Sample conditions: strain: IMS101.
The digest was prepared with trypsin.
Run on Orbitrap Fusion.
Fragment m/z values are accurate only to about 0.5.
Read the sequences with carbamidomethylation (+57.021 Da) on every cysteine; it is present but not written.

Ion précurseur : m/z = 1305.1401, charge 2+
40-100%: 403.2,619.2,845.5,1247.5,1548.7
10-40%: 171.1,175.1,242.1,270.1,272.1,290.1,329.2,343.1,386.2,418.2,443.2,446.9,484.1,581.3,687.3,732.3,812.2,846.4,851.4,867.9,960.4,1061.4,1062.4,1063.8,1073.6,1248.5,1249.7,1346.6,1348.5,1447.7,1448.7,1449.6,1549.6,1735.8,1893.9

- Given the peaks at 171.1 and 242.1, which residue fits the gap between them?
  The gap amounts to 71.0; the matching residue is alanine (A) at residue mass 71.0.

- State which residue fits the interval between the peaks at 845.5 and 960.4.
  Observed difference: 114.9. Matching residue: aspartate (D). Residue mass: 115.0.

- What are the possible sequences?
  AVAAESSTGTWTTVWTDLLTDLDR [0.99]

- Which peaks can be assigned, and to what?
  {"171.1": "b2", "175.1": "y1", "242.1": "b3", "272.1": "y2-H2O", "290.1": "y2", "386.2": "y3-NH3", "403.2": "y3", "619.2": "y5", "732.3": "y6", "845.5": "y7", "846.4": "y7 M+1", "867.9": "y14(2+)", "960.4": "y8", "1061.4": "b11 or y9", "1247.5": "y10", "1248.5": "y10 M+1", "1346.6": "y11", "1447.7": "y12", "1448.7": "y12 M+1", "1548.7": "y13", "1549.6": "y13 M+1"}

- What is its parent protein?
  Ribulose bisphosphate carboxylase large chain (cbbL, Q10WH6), residues 57 to 80.

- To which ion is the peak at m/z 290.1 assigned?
  Identity of m/z 290.1: y2 - the last 2 residues (DR), charge 1+.